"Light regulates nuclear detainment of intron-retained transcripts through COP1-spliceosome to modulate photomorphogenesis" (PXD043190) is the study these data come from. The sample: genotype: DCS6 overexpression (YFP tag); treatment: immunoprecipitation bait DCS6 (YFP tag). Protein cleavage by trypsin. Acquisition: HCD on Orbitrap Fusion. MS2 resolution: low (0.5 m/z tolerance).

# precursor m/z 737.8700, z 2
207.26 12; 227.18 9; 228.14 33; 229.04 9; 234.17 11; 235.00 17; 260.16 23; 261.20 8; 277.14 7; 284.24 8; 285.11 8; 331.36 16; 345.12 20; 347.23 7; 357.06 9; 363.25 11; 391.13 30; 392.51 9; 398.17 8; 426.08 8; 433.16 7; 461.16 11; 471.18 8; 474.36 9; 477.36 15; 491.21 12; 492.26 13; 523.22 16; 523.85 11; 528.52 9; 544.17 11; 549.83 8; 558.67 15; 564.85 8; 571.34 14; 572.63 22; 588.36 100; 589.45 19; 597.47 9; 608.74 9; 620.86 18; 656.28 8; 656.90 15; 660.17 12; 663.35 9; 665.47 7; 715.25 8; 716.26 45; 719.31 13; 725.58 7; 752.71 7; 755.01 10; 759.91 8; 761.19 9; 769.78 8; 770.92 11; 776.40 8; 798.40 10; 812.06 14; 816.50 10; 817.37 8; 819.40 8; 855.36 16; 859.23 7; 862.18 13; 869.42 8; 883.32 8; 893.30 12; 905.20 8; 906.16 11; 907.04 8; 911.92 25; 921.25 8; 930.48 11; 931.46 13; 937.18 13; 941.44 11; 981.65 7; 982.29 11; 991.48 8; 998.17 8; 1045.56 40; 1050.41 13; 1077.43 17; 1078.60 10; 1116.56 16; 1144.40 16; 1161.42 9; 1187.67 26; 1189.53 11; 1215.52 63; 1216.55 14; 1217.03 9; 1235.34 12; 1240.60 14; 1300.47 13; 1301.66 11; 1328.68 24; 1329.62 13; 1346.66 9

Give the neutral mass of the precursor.
By the relation M = (m/z − 1.00728) × 2, M is 1473.725 Da.

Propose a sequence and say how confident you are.
- YAYFDRDNVALK [0.99]

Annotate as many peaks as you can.
235.00 is b2 | 260.16 is y2 | 331.36 is y3 | 398.17 is b3 | 544.17 is y5 | 620.86 is y10++ | 660.17 is b5 | 798.40 is b6-H2O or y7-NH3 | 816.50 is b6 | 930.48 is y8 | 931.46 is b7 | 1045.56 is b8 | 1077.43 is y9 | 1078.60 is y9 13C | 1144.40 is b9 | 1215.52 is b10 | 1216.55 is b10 13C | 1240.60 is y10 | 1328.68 is b11 | 1329.62 is b11 13C

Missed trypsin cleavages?
Missed sites: 1, after R6.

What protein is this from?
Ferritin-3, chloroplastic (FER3, Q9LYN2), residues 117 to 128.

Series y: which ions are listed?
y2, y3, y5, y8, y9 and y10.

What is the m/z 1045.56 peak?
The identity of the m/z 1045.56 peak is b8: the first 8 residues (YAYFDRDN), charge 1+.